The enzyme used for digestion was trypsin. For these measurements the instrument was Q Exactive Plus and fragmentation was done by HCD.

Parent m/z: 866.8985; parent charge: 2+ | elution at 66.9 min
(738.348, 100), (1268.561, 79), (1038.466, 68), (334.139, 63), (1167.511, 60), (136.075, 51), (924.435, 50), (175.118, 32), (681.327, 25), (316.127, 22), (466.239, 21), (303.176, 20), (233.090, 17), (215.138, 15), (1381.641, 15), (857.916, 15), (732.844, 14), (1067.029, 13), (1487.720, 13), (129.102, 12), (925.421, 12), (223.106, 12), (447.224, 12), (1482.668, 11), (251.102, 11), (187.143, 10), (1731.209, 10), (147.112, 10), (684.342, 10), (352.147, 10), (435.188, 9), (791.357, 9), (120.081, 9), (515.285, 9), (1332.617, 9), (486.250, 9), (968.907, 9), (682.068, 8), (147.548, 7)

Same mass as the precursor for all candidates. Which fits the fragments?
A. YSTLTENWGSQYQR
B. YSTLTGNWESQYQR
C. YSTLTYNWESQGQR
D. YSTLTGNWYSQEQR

Best fit: A

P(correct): 0.99
Ion assignments:
  136.075 imm. Y
  175.118 y1
  187.143 internal TL-CO
  215.138 internal TL
  223.106 a2
  233.090 b2-H2O
  251.102 b2
  303.176 y2
  334.139 b3-H2O
  352.147 b3
  447.224 b4-H2O
  466.239 y3
  681.327 y5
  732.844 y12-H2O²⁺
  738.348 y6
  791.357 b7-H2O
  924.435 y7
  1038.466 y8
  1167.511 y9
  1268.561 y10
  1381.641 y11
  1482.668 y12